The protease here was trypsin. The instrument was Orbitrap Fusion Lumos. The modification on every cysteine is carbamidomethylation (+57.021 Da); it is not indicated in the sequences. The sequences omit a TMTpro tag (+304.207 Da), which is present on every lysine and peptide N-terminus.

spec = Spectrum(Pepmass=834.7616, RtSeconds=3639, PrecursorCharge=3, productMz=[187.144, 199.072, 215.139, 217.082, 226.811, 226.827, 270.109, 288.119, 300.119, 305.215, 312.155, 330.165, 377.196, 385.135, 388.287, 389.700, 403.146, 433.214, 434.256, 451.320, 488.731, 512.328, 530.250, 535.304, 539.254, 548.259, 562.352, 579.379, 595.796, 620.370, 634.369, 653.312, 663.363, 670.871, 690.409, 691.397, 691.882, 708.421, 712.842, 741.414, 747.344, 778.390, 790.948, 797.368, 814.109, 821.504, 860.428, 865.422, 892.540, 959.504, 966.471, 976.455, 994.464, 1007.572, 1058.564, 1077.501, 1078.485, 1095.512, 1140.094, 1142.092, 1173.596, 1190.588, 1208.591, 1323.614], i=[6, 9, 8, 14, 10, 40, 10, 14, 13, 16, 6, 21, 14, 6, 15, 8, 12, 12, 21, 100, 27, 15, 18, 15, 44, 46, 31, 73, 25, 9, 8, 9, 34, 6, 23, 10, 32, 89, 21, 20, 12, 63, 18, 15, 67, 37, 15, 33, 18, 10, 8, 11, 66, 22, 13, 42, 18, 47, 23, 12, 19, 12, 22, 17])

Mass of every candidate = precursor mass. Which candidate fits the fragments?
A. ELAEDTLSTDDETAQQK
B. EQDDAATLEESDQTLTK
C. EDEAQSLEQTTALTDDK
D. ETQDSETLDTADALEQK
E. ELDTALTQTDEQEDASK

Option: D; peptide: ETQDSETLDTADALEQK. Totals of matched b and y ions: 3 for A, 2 for B, 2 for C, 15 for D and 2 for E.

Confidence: 99%
Ions assigned:
451.32,y1
579.38,y2
708.42,y3
821.50,y4
892.54,y5
1007.57,y6
434.26,b1
535.30,b2
663.36,b3
778.39,b4
865.42,b5
994.46,b6
1095.51,b7
1208.59,b8
1323.61,b9
562.35,y2-NH3
690.41,y3-H2O
691.40,y3-NH3
976.46,b6-H2O
1077.50,b7-H2O
1078.49,b7-NH3
1190.59,b8-H2O
966.47,a6
187.14,internal-TL-CO
199.07,internal-SE-H2O
215.14,internal-TL
217.08,internal-SE
270.11,internal-DTA-H2O
288.12,internal-DTA
312.16,internal-TLD-H2O
330.17,internal-TLD
403.15,internal-DTAD
305.22,cleaved tag